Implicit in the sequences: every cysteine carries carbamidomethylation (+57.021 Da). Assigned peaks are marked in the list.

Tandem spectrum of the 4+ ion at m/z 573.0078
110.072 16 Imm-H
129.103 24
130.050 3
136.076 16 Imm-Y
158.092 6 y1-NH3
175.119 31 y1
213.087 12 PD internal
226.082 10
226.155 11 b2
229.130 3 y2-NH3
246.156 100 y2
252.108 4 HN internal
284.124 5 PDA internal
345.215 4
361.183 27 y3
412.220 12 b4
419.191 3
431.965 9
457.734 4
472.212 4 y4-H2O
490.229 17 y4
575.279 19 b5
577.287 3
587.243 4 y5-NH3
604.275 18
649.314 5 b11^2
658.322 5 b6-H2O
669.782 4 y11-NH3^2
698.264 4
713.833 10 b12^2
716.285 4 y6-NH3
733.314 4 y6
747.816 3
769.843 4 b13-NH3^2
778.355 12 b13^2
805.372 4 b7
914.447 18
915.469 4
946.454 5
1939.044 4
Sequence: KPDAYTEQLHNEEENEDAR as its M+1 isotope
Reliability: 90%
Modifications: none
Chemical formula: C94H142N28O39
Theoretical neutral mass: 2286.9989 Da
Matched intensity: 74%
Protein: Proton-transporting V-type ATPase complex assembly regulator TMEM9 (TMEM9, Q9P0T7)
Location: 118-136
Taxon: Homo sapiens
Measured neutral mass: 2288.002 Da (M+1 peak)
Residues the ladder does not order: K1-P2, D3-A4, T6-E7, Q8-N11, E14-N15

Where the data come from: Species sampled: Homo sapiens. Proteins were subjected to digestion with trypsin. Dissociation method: HCD.